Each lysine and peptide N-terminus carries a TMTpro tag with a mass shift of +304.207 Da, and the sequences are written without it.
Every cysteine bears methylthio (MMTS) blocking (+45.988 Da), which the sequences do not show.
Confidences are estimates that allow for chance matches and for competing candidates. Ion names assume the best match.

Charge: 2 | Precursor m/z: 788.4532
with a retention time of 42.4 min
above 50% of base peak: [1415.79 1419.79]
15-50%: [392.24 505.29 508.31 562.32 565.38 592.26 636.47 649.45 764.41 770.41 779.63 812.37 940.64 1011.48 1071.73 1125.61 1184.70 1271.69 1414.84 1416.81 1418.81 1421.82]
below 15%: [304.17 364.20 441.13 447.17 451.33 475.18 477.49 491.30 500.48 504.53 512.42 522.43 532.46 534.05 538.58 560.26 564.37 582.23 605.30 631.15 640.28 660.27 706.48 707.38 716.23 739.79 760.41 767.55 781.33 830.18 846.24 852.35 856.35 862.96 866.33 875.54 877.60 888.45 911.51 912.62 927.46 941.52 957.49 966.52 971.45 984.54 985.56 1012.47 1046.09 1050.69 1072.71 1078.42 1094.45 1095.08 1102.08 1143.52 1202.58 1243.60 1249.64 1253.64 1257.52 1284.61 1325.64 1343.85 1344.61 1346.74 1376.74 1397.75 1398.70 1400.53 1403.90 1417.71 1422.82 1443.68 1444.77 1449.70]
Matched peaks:
364.20 a1
392.24 b1
451.33 y1
477.49 a2
491.30 y2-NH3
505.29 b2
508.31 y2
564.37 a3
565.38 y3
592.26 b3
636.47 y4
649.45 b4
707.38 y5
764.41 y6
779.63 precursor-H2O^2
812.37 b5
927.46 y7
940.64 b7
941.52 b7 isotope
984.54 y8
985.56 y8 isotope
1011.48 b8
1012.47 b8 isotope
1050.69 b9-H2O
1071.73 y9
1072.71 y9 isotope
1125.61 b10
1184.70 y10
Candidate sequences:
* SISGYGAAGGK (confidence 99%)
PTMs: only the fixed ones; Formula: C57[13C]14H116N14[15N]4O21; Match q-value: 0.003; Protein: ALK tyrosine kinase receptor (ALK, Q9UM73); Protein positions: 735-745; Taxon: Homo sapiens; Measured neutral mass: 1574.892 Da; Termini: one end was not made by the enzyme; Order taken from the database: none

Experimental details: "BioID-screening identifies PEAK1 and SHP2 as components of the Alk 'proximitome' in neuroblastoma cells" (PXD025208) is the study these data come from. Taxon: Homo sapiens. Streptavidin pull-down of biotinylated proteins, on-bead LysC/trypsin digestion, TMTpro 16-plex labelling, high-pH reversed-phase fractionation into 5 fractions; nanoLC C18 on Orbitrap Fusion Lumos, SPS-MS3 reporter quantitation. Conditions of this sample: strain: neuroblastoma cell line expressing inducible ALK-BirA*; material: cells; extract: streptavidin pull-down of biotinylated proteins. Peptides were generated by digestion with trypsin. How were the spectra acquired? On Orbitrap Fusion Lumos, using CID. Fragment masses are of low resolution, good to about 0.5 m/z.